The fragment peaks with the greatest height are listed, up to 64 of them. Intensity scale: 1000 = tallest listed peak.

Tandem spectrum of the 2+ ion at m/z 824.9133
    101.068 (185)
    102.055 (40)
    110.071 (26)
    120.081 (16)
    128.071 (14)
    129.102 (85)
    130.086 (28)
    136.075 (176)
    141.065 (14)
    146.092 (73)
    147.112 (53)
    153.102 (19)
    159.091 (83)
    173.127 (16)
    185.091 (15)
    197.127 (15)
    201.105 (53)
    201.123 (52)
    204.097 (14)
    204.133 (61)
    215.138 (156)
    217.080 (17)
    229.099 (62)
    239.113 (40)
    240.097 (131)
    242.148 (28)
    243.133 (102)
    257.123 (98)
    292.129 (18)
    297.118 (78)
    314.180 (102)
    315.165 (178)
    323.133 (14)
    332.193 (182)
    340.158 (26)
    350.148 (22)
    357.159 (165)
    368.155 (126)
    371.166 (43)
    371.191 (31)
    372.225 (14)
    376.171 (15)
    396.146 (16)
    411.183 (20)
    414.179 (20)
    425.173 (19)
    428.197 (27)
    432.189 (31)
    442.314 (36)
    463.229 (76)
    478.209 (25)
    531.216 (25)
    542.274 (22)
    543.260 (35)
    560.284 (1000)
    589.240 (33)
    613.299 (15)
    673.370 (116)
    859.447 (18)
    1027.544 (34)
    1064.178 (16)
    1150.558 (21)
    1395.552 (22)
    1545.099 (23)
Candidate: LEQQGAYWIPMQGK
ID confidence: very strong
Bonds covered: 10 of 13; Measured neutral mass: 1647.812 Da; Residues whose order the peaks leave open: L1-E2, G5-Y7
Labelled peaks: 102.055 [immonium E] | 129.102 [y1-H2O] | 130.086 [y1-NH3] | 136.075 [immonium Y] | 147.112 [y1] | 159.091 [immonium W] | 201.105 [internal PM-CO] | 204.133 [y2] | 215.138 [a2] | 229.099 [internal PM] | 243.133 [b2] | 257.123 [internal QQ] | 292.129 [internal GAY] | 314.180 [y3-H2O] | 315.165 [y3-NH3] | 332.193 [y3] | 350.148 [internal YW] | 357.159 [internal PMQ] | 371.191 [b3] | 414.179 [internal PMQG] | 463.229 [y4] | 478.209 [internal GAYW] | 543.260 [y5-NH3] | 560.284 [y5] | 673.370 [y6] | 859.447 [y7] | 1150.558 [y10]

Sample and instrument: Recorded for this sample: material: cell pellet. Peptides were produced with trypsin as the protease. Spectra were acquired on Q Exactive.